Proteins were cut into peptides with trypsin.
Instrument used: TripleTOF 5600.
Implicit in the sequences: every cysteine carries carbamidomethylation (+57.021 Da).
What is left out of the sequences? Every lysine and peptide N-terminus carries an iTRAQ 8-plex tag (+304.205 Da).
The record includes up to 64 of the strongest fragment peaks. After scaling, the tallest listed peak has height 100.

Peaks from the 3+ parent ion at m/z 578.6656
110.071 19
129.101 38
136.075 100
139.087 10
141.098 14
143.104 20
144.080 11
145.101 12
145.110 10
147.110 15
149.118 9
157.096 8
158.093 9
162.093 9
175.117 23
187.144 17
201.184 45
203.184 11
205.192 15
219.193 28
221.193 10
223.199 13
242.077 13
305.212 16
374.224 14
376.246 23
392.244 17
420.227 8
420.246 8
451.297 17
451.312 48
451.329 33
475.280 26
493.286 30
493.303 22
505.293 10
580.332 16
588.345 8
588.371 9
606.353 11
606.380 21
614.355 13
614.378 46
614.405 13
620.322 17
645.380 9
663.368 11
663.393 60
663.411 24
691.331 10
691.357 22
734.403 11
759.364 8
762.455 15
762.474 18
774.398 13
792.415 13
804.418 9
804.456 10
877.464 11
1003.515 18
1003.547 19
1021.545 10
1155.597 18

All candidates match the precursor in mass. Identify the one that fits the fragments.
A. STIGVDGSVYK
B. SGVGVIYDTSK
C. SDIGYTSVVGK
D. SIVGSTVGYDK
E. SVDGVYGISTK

Answer A: STIGVDGSVYK.

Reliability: 0.99
Peak assignments: 136.075 -> Y immonium, 305.212 -> cleaved tag, 392.244 -> b1, 420.246 -> y5-H2O++, 451.312 -> y1, 475.280 -> b2-H2O, 493.286 -> b2, 588.371 -> b3-H2O, 606.380 -> b3, 614.378 -> y2, 645.380 -> b4-H2O, 663.368 -> y10-NH3++, 663.393 -> b4, 762.474 -> b5, 1003.547 -> b8-H2O, 1021.545 -> b8